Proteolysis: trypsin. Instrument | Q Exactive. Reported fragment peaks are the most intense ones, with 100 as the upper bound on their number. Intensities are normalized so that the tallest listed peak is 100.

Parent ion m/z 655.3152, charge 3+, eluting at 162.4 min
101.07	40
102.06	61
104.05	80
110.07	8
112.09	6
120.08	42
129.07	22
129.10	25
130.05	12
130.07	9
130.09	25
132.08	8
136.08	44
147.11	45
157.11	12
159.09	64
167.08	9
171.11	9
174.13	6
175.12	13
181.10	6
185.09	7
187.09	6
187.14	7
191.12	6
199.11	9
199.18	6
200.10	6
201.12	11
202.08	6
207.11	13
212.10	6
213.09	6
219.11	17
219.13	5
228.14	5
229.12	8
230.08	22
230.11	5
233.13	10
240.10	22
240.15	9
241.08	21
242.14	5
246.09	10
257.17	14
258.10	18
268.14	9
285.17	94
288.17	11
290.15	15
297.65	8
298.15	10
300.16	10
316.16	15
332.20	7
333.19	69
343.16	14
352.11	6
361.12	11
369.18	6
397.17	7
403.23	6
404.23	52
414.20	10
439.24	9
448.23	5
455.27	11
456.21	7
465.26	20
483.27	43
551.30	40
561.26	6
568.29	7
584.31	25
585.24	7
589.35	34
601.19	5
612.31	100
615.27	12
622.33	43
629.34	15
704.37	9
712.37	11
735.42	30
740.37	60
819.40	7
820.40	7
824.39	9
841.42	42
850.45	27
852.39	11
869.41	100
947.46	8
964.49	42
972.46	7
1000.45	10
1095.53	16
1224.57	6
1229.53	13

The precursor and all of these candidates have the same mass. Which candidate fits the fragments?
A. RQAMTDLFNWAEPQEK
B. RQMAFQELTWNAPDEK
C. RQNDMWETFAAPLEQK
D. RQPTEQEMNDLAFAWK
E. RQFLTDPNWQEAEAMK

D

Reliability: 0.99
Peak annotations: {"101.07": "immonium Q", "102.06": "immonium E", "104.05": "immonium M", "112.09": "immonium R-NH3", "120.08": "immonium F", "129.10": "y1-H2O+", "130.09": "y1-NH3+", "147.11": "y1+", "159.09": "immonium W", "171.11": "internal PT-CO", "181.10": "internal PT-H2O", "191.12": "internal AF-CO", "199.11": "internal PT", "201.12": "internal DL-CO", "202.08": "internal ND-CO", "219.11": "internal AF", "229.12": "internal DL", "230.08": "internal ND", "233.13": "b4-H2O++", "242.14": "b4++", "246.09": "internal MN", "257.17": "a2+", "268.14": "b2-NH3+", "285.17": "b2+", "290.15": "internal AFA", "297.65": "b5-H2O++", "300.16": "internal DLA", "316.16": "y2-NH3+", "332.20": "internal LAF", "333.19": "y2+", "343.16": "internal NDL", "361.12": "internal MND", "403.23": "internal LAFA", "404.23": "y3+", "414.20": "internal NDLA", "455.27": "a4+", "456.21": "internal QPTE", "465.26": "b4-H2O+", "483.27": "b4+", "551.30": "y4+", "584.31": "a5+", "612.31": "b5+", "615.27": "b10++", "622.33": "y5+", "712.37": "a6+", "735.42": "y6+", "740.37": "b6+", "841.42": "a7+", "850.45": "y7+", "852.39": "b7-NH3+", "869.41": "b7+", "947.46": "y8-NH3+", "964.49": "y8+", "972.46": "a8+", "1000.45": "b8+", "1095.53": "y9+", "1224.57": "y10+", "1229.53": "b10+"}